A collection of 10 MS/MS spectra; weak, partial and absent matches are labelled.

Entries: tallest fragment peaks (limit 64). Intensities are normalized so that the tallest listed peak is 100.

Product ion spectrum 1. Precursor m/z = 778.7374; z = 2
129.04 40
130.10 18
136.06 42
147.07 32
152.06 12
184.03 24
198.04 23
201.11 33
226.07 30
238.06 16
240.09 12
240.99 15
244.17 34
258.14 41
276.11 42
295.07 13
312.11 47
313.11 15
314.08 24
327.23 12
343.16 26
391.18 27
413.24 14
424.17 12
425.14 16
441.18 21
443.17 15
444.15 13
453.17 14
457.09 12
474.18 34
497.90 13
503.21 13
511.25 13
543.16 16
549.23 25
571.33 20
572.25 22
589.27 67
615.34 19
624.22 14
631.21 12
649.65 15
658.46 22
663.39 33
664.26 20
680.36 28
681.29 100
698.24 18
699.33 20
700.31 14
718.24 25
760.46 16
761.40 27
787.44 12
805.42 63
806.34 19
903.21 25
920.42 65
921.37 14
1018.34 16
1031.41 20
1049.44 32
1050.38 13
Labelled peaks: y1 +K = 147.07, y2 +E = 276.11, y4 +S(ph)E = 572.25, y7 +SED = 903.21, y8 +D = 1018.34, y1-H2O = 129.04, y4-H3PO4 = 474.18, y6-H3PO4 = 718.24, y7-H3PO4 = 805.42, y8-H3PO4 = 920.42, y9-H3PO4 = 1049.44, b2-H3PO4 = 184.03, b3-H3PO4 = 312.11, b4-H3PO4 = 441.18, a4 = 511.25, y5-H3PO4 or y10-H3PO4++ = 589.27, y7-H3PO4 isotope = 806.34, y8-H3PO4 isotope = 921.37, y9-H3PO4 isotope = 1050.38
Top hit: NS(ph)QEDSEDS(ph)EEK
Reliability: high
Calculated monoisotopic mass: 1555.4600 Da
Bonds covered: 5 of 11
Protein's organism: Mus musculus
Neutral mass: 1555.460 Da
Residues whose order the peaks leave open: N1-E4, S6-D8, S9-E10

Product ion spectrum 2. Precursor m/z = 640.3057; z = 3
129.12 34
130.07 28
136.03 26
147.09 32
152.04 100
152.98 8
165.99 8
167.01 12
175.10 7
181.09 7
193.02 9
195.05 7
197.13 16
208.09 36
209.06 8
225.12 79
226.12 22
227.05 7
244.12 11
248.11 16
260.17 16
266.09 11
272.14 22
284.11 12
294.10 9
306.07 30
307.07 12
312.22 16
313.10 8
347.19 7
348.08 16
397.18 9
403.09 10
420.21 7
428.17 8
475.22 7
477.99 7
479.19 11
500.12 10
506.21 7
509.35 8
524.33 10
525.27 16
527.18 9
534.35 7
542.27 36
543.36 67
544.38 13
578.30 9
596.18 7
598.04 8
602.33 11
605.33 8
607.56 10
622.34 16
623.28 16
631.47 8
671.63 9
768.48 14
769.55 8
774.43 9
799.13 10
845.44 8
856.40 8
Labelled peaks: y1 +K = 147.09, y2 +I = 260.17, y5 +PSV = 543.36, y5++ = 272.14, y7 +PK = 768.48, y10++ +QQS(ph) = 596.18, b2 +SH = 225.12, b3 +S = 312.22, b5 +SQ = 527.18, b8 +NSQ = 856.40, y1-H2O = 129.12, y15-H3PO4++ = 799.13, b3-H2O = 294.10, b6-H2O = 623.28, a2 = 197.13, a3 = 284.11, y5 isotope = 544.38, y7 isotope = 769.55
Top hit: SHSSQNSQQS(ph)PKPSVIK
Reliability: fairly high
Next best: SHSS(ph)QNSQQSPKPSVIK (very low)
Calculated monoisotopic mass: 1917.8946 Da
Bonds covered: 9 of 16
Protein's organism: Mus musculus
Neutral mass: 1917.895 Da
Residues whose order the peaks leave open: S1-H2, S4-Q5, N6-S7, Q9-S10, P11-K12, P13-V15

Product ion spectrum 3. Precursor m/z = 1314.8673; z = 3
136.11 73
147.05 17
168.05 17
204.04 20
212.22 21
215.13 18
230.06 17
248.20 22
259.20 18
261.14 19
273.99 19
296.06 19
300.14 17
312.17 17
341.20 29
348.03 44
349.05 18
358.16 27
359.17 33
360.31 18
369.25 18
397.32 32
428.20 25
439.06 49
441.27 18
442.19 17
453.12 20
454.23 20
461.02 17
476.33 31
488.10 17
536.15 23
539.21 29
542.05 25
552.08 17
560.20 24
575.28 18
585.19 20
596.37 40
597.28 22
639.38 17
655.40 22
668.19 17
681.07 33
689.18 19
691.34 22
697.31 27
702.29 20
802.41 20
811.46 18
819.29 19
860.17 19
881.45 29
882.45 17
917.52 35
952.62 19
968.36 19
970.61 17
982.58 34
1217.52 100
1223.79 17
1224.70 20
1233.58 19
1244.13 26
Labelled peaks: none
Top hit: unknown
Neutral mass: 3941.580 Da

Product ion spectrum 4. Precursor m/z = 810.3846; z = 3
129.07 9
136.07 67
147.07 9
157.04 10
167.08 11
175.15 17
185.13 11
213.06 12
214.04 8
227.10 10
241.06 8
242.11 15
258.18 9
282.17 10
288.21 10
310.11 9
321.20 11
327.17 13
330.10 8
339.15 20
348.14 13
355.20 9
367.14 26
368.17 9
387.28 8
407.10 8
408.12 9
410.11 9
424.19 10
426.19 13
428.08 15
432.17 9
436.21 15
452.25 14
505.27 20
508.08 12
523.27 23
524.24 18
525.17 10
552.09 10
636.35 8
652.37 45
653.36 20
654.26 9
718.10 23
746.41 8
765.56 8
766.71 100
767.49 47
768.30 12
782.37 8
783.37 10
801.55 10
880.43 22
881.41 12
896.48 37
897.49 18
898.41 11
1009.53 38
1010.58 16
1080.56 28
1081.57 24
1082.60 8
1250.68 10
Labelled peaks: y1 +R = 175.15, y2 +L = 288.21, y3 +V = 387.28, y6 +GAH = 652.37, y8 +ED = 896.48, y9 +L = 1009.53, y10 +A = 1080.56, y12 +GL = 1250.68, y14++ +PS = 718.10, y15++ +P = 766.71, b2 +QE = 258.18, b2-NH3 = 241.06, b3-H2O = 407.10, b5-NH3 = 552.09, b16-H3PO4++ = 783.37, b3-H3PO4 or y6++ = 327.17, b17-H2O++ or b8-H2O = 880.43, y6 isotope = 653.36, y8 isotope = 897.49, y9 isotope = 1010.58, y10 isotope = 1081.57
Top hit: QES(ph)GSSLEPPSGLALEDGAHVLR
Reliability: fairly high
Next best: QESGS(ph)SLEPPSGLALEDGAHVLR (very low)
Calculated monoisotopic mass: 2428.1271 Da
Bonds covered: 11 of 22
Protein's organism: Mus musculus
Neutral mass: 2428.132 Da
Residues whose order the peaks leave open: Q1-E2, S3-E8, P10-S11, G12-L13, E16-D17, G18-H20

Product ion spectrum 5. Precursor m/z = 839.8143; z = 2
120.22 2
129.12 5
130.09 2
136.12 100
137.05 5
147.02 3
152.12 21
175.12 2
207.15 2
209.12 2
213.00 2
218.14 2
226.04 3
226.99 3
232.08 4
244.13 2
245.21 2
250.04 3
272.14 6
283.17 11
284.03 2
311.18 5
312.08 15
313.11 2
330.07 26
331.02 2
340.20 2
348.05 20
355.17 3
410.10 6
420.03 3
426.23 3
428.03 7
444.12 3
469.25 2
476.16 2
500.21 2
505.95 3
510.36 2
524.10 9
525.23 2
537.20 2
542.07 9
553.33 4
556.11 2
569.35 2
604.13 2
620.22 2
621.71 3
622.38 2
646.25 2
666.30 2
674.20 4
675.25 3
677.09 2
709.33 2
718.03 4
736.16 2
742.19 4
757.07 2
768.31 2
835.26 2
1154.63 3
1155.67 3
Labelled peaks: y1 +K = 147.02, y2 +A = 218.14, y3 +H = 355.17, y5 +PT = 553.33, b2 +FY = 311.18, y1-H2O = 129.12, y6-H3PO4 = 622.38, y7-H3PO4 = 709.33, a2 = 283.17, Y immonium = 136.12
Top hit: FYYSS(ph)GSSS(ph)PTHAK
Reliability: very low
Next best: FYYS(ph)SGSSS(ph)PTHAK (very low); FYY(ph)SSGSSS(ph)PTHAK (very low); FYYSSGS(ph)SS(ph)PTHAK (very low)
Neutral mass: 1677.614 Da

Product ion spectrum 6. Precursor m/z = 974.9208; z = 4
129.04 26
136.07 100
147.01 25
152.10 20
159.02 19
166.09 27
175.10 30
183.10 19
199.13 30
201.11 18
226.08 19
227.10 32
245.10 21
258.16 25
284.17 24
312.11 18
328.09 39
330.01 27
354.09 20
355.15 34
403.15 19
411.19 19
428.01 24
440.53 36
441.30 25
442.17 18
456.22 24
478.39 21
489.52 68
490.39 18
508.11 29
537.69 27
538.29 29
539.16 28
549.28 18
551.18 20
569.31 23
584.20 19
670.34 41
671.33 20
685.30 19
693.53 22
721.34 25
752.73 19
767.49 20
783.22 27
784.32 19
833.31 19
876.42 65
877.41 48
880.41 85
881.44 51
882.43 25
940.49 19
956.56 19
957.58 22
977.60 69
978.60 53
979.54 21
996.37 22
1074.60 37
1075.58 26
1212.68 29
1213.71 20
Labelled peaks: none
Top hit: no confident match
Neutral mass: 3895.654 Da

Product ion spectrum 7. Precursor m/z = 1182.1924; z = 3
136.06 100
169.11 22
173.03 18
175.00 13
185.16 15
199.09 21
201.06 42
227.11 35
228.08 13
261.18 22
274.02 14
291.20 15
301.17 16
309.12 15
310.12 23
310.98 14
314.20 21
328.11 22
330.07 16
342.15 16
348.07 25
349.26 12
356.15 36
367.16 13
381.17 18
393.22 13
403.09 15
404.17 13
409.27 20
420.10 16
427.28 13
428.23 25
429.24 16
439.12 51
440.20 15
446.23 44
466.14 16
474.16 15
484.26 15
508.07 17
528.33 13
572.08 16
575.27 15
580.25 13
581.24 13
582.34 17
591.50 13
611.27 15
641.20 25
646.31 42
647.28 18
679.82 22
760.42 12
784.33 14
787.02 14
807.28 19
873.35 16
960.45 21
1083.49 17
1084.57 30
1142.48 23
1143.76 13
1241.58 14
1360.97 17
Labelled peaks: none
Top hit: none found
Neutral mass: 3543.555 Da

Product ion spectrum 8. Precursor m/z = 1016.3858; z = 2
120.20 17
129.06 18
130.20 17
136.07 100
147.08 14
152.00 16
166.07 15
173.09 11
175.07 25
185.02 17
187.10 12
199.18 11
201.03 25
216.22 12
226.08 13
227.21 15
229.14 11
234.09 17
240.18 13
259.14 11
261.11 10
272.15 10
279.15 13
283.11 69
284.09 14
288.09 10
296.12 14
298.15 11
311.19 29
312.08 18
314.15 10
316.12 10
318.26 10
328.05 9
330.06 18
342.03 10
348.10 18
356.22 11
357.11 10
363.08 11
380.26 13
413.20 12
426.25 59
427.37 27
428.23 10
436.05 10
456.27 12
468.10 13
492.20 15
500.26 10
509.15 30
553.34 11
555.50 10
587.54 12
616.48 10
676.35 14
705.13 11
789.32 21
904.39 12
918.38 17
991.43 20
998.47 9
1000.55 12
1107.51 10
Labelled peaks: y1 +K = 147.08, y2 +S = 234.09, y3 +E = 363.08, y4 +E = 492.20, b2 +FY = 311.19, b3 +D = 426.25, y1-H2O = 129.06, y6-H3PO4 = 676.35, y7-H3PO4 = 789.32, y8-H3PO4 = 904.39, y9-H3PO4 = 991.43, a2 = 283.11, Y immonium = 136.07
Top hit: FYDLSDSDSDLS(ph)DEESK
Reliability: fairly high
Calculated monoisotopic mass: 2030.7518 Da
Bonds covered: 6 of 16
Protein's organism: Mus musculus
Neutral mass: 2030.757 Da
Residues whose order the peaks leave open: F1-Y2, L4-D13

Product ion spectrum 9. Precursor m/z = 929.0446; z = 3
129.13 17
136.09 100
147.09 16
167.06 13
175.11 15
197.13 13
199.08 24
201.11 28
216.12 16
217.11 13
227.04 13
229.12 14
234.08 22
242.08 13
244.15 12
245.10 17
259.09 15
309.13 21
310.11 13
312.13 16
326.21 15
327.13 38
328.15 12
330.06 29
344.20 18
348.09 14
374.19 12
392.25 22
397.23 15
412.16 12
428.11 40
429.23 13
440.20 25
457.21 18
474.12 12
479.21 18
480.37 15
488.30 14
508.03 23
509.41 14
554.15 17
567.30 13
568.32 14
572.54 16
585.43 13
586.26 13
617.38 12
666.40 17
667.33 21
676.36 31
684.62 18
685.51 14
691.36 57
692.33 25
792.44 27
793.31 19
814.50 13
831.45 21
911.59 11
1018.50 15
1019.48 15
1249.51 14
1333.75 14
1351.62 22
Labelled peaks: y1 +K = 147.09, y2 +S = 234.08, y4 +SA = 392.25, y5 +S = 479.21, y7 +PD = 691.36, y8 +T = 792.44, y10 +PE = 1018.50, b2 +QS = 216.12, b3 +Q = 344.20, b4 +I = 457.21, b5 +Q = 585.43, b7 +VF = 831.45, y1-H2O = 129.13, y4-H2O = 374.19, b2-NH3 = 199.08, b3-H2O = 326.21, b3-NH3 = 327.13, b4-NH3 = 440.20, b5-H2O = 567.30, b5-NH3 = 568.32, b6-H2O = 666.40, b6-NH3 = 667.33, y7 isotope = 692.33
Top hit: QSQIQVFEDGADTT(ph)S(ph)PETPDSSASK
Reliability: low
Next best: QSQIQVFEDGADT(ph)TS(ph)PETPDSSASK (low); QSQIQVFEDGADT(ph)T(ph)SPETPDSSASK (very low)
Protein's organism: Mus musculus
Neutral mass: 2784.112 Da

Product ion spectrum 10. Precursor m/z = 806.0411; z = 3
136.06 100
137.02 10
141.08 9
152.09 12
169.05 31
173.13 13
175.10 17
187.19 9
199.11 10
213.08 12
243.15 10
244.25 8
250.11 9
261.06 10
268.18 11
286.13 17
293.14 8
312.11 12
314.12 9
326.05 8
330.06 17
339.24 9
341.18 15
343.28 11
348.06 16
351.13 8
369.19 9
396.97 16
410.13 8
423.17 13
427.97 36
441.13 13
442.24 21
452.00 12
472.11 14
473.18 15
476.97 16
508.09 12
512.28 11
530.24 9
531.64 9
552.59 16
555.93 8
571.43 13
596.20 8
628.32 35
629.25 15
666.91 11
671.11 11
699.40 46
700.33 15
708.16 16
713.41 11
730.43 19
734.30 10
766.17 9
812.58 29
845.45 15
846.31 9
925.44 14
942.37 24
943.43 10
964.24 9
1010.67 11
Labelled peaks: y1 +R = 175.10, y3 +PA = 343.28, y4 +V = 442.24, y7 +AGE = 699.40, y8 +L = 812.58, y9 +L = 925.44, b2 +TA = 173.13, b3 +L = 286.13, b3-H2O = 268.18, y5 or b6 = 571.43, y6 or b7 = 628.32, y7 isotope = 700.33
Top hit: TALPTSGS(ph)S(ph)TGELELLAGEVPAR
Reliability: very low
Next best: TALPT(ph)S(ph)GSSTGELELLAGEVPAR (very low); TALPTS(ph)GSS(ph)TGELELLAGEVPAR (very low); TALPTSGS(ph)ST(ph)GELELLAGEVPAR (very low)
Neutral mass: 2415.101 Da

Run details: Taxonomy: Mus musculus. Mass spectrometer: Orbitrap Fusion Lumos. Expect fragment mass errors of up to 0.5 m/z.